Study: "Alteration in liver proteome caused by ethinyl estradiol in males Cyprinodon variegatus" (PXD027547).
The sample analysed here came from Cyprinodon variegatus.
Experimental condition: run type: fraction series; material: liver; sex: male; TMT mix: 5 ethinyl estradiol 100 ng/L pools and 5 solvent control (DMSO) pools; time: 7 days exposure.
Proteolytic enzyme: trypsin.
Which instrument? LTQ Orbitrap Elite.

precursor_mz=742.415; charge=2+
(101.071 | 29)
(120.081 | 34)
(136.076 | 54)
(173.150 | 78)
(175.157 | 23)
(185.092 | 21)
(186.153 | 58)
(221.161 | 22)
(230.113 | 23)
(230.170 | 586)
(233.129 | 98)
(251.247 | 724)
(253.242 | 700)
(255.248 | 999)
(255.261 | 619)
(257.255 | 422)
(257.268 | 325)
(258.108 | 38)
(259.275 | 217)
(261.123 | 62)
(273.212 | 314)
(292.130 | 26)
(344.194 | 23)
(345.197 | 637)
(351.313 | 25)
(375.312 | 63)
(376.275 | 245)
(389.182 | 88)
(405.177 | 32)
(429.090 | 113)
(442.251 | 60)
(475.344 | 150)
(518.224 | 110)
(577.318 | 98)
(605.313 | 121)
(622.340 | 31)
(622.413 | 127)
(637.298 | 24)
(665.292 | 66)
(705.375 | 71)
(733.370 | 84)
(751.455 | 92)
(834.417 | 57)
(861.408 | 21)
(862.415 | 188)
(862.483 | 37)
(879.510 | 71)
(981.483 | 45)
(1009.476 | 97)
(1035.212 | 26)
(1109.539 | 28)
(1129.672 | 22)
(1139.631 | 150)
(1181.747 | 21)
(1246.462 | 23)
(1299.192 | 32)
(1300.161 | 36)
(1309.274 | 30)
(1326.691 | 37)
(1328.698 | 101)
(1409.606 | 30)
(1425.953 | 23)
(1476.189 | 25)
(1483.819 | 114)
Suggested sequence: [+229.1629]-DPYQEFVK[+229.1629]
Probability: 0.99
Modifications: a TMT 6/10/11-plex tag on the N-terminus and a TMT 6/10/11-plex tag on K8
Calculated monoisotopic mass: 1482.8124 Da
Share of listed intensity explained: 38%
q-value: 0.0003
Source protein: Cofilin 1 (A0A3Q2ED30)
Protein positions: 67-74
Taxon: Cyprinodon variegatus
Observed mass: 1482.815 Da
Order not fixed by the main ion series: none
Marked peaks: 345.20 -> b_1+, 230.17 -> intact tag, 376.28 -> y_1+, 862.42 -> b_5+, 475.34 -> y_2+, 1139.63 -> y_7+, 622.41 -> y_3+, 605.31 -> b_3+, 1483.82 -> prec+, 518.22 -> int PYQE, 577.32 -> a_3+, 1009.48 -> b_6+, 751.46 -> y_4+, 389.18 -> int PYQ, 733.37 -> b_4+, 705.38 -> a_4+, 879.51 -> y_5+, 665.29 -> int PYQEF, 442.25 -> b_2+, 834.42 -> a_5+, 136.08 -> imm Y, 981.48 -> a_6+, 862.48 -> y_5-NH3+, 120.08 -> imm F, 405.18 -> int QEF, 101.07 -> imm Q